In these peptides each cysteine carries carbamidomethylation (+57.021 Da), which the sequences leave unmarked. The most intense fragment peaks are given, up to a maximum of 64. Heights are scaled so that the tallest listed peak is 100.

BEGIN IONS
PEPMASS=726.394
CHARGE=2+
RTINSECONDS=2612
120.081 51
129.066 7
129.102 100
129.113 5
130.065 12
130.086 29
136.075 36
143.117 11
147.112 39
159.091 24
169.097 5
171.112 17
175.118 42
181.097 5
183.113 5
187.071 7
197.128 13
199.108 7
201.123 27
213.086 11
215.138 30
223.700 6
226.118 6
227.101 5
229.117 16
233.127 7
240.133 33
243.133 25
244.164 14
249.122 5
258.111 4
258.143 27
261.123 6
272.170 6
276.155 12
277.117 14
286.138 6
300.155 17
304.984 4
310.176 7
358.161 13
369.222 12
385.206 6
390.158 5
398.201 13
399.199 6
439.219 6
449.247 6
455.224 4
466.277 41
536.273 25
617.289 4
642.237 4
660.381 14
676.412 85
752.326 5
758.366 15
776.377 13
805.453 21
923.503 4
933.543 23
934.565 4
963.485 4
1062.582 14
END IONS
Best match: ELFEKEPLPPPR
Probability: 99%
Close rivals: nothing close
Mods: none | Elemental formula: C68H106N16O19 | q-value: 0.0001 | Measured neutral mass: 1450.773 Da
Matched peaks: {"175.118": "y1", "272.170": "y2", "369.222": "y3", "466.277": "y4", "676.412": "y6", "805.453": "y7", "933.543": "y8", "1062.582": "y9", "243.133": "b2", "776.377": "b6", "449.247": "y4-NH3", "758.366": "b6-H2O", "215.138": "a2", "120.081": "imm(F)", "129.113": "imm(R)"}

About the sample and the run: Species sampled: Mus musculus. Recorded for this sample: material: male germ cells; fraction: fraction 1. The peptides result from digestion with trypsin. MS2 spectra: HCD, acquired on Q Exactive HF.